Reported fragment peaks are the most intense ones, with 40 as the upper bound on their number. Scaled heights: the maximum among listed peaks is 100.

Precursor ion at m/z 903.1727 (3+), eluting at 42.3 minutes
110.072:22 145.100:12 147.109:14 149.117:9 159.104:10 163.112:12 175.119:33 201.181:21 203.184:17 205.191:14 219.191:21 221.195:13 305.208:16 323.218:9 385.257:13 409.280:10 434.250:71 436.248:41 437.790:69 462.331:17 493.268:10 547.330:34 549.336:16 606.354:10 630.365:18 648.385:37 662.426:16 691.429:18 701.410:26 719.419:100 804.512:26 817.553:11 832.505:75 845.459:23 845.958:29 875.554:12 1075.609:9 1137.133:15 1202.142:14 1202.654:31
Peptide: [+304.2054]-MILIQDGSQNTNVD[+57.0215]K[+304.2054]PLR - outside chance
Measured neutral mass: 2706.496 Da
Peaks accounted for: 175.119 (y1) | 385.257 (y3) | 817.553 (y4) | 409.280 (y4^2+) | 845.459 (y12^2+) | 436.248 (b1) | 549.336 (b2) | 662.426 (b3) | 1075.609 (b7) | 1202.142 (b16-NH3^2+) | 845.958 (y12^2+ 13C)

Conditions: Organism(s): Capra hircus. Experimental condition: strain: Anhui white goat; material: ovary; itraq mix: prepubertal and pubertal ovaries. Peptides were produced with trypsin as the protease. Analysis was carried out on Q Exactive HF.